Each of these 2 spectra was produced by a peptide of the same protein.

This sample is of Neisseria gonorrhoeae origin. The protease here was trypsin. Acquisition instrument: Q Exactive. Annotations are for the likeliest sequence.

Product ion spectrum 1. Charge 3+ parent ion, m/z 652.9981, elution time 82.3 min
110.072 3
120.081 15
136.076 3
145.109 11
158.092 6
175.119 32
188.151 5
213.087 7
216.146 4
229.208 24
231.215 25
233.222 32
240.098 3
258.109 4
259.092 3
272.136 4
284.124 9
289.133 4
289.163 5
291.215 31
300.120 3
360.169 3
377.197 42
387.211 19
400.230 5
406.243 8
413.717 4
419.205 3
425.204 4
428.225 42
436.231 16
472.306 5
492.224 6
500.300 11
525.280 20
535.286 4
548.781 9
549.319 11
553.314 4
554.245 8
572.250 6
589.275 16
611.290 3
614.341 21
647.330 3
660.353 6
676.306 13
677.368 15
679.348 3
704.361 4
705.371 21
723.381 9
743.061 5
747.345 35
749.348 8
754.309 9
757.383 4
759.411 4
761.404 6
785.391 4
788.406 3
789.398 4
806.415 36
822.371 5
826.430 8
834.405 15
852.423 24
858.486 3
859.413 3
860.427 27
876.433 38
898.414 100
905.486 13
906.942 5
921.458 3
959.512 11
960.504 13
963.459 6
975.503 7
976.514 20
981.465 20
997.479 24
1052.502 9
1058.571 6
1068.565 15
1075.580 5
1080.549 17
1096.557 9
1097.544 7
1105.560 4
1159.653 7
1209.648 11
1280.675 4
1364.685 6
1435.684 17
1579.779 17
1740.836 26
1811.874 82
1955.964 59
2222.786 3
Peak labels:
ion	m/z
y_1	175.119
y_2	289.163
y_3	436.231
y_4	549.319
y_5	677.368
y_6	806.415
y_7	905.486
y_8	976.514
y_9	1105.560
b_3	428.225
b_4	525.280
b_6	723.381
b_7	852.423
b_8	981.465
b_9	1052.502
y_1-NH3	158.092
y_2-NH3	272.136
y_3-NH3	419.205
y_5-NH3	660.353
y_6-H2O	788.406
b_6-H2O	705.371
b_7-H2O	834.405
b_8-H2O	963.459
a_3	400.230
int GEP	284.124
int EPPT	425.204
int PPTEE	554.245
F immonium	120.081
cleaved tag	145.109
Hits: {"[iTRAQ4plex]-PGEPPTEEAVEQLFNR": "99%"}

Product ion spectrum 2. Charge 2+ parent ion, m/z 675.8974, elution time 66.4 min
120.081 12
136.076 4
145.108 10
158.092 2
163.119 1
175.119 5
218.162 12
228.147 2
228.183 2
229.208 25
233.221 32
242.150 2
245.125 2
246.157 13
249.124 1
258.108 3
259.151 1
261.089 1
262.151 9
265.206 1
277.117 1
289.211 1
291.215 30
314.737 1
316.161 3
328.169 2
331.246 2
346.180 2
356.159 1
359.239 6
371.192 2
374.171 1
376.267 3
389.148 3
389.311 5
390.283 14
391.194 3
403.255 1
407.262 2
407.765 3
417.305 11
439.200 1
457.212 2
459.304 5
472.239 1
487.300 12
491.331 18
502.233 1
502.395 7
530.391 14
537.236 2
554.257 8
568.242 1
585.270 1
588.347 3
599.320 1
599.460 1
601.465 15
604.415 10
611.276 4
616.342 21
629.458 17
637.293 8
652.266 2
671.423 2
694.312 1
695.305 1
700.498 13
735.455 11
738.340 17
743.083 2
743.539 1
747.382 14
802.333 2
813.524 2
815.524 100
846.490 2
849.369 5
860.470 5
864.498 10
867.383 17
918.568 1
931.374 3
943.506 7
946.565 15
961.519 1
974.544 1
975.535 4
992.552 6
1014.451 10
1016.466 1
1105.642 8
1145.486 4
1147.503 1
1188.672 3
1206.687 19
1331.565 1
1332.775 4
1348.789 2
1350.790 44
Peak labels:
ion	m/z
y_1	291.215
y_2	390.283
y_3	491.331
y_4	604.415
y_5	735.455
y_6	864.498
y_7	992.552
y_8	1105.642
b_1	246.157
b_2	359.239
b_3	487.300
b_4	616.342
b_5	747.382
b_6	860.470
b_7	961.519
y_6-H2O	846.490
y_7-H2O	974.544
y_7-NH3	975.535
b_4-NH3	599.320
b_7-H2O	943.506
a_1	218.162
a_2	331.246
a_3	459.304
a_4	588.347
precursor	1350.790
int MLT-H2O	328.169
int MLT	346.180
int LQE	371.192
int EML	374.171
int QEM	389.148
int LQEM	502.233
cleaved tag	145.108
Hits: {"[iTRAQ4plex]-TLQEMLTVK[iTRAQ4plex]": "99%"}

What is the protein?
DNA-directed RNA polymerase subunit beta (rpoB, Q5F5R5).

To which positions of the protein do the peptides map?
PGEPPTEEAVEQLFNR (377-392), TLQEMLTVK (1336-1344).

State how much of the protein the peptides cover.
Coverage 2% (25/1392 residues).